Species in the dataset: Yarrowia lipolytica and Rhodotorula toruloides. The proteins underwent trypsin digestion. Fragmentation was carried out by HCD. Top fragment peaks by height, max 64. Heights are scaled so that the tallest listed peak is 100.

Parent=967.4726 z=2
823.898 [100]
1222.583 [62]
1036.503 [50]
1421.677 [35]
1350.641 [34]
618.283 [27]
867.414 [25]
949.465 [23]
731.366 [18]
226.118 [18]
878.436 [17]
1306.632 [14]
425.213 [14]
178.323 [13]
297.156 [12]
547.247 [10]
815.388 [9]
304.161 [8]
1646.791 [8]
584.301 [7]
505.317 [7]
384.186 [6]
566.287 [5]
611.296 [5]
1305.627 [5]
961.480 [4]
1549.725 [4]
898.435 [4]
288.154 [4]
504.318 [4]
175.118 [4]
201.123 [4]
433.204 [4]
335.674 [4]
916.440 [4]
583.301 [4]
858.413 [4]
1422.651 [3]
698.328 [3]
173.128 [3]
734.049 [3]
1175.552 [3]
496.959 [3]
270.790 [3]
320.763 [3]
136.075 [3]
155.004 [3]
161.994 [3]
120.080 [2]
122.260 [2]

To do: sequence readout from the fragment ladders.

Precursor m/z = 967.4726, charge = 2+, neutral mass = 1932.931 Da.

y ladder (C-terminus first), start = water + proton (19.018):
y1 175.118: +156.100 = R
y2 304.161: +129.043 = E
y3 433.204: +129.043 = E
y4 547.247: +114.043 = N
y5 618.283: +71.036 = A
y6 731.366: +113.083 = L/I
y7 878.436: +147.070 = F
y8 949.465: +71.029 = A
y9 1036.503: +87.038 = S
y10 1222.583: +186.080 = W
y11 1350.641: +128.058 = Q
y12 1421.677: +71.036 = A
y13 1549.725: +128.048 = Q
y14 1646.791: +97.066 = P
Subtracting the last y ion from MH+: 287.15 = maybe M + R, or T + W; order not shown

From a start of one proton (1.007), the b ions read from the N-terminal end:
b2 201.123: +200.116 = maybe L/I + S, or T + V; order not shown
b3 288.154: +87.031 = S
b(n) 584.301: +296.147 = a gap that this step does not resolve
b(n) 898.435: +314.134 = maybe Q + W; order not shown

Combined: [200.116]SPQAQWSAFLANEER. These steps give only the mass of each gap. L = Leu or Ile.

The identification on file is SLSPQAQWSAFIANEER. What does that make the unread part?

Gap 200.116 -> SL (200.116)
Peptide mass: 1932.933 Da (calculated).

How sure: 0.99
Ions assigned:
imm. F: 120.080
a(2): 173.128
y(1): 175.118
b(2): 201.123
int(PQ): 226.118
b(3): 288.154
int(PQA): 297.156
y(2): 304.161
int(SPQA): 384.186
int(PQAQ): 425.213
y(3): 433.204
y(4): 547.247
b(6)-H2O: 566.287
b(6): 584.301
int(PQAQW): 611.296
y(5): 618.283
int(PQAQWS): 698.328
y(6): 731.366
y(14)-NH3(2+): 815.388
y(14)(2+): 823.898
y(15)-H2O(2+): 858.413
y(15)(2+): 867.414
y(7): 878.436
b(8): 898.435
y(8): 949.465
y(9): 1036.503
y(10): 1222.583
y(11): 1350.641
y(12): 1421.677
y(13): 1549.725
y(14): 1646.791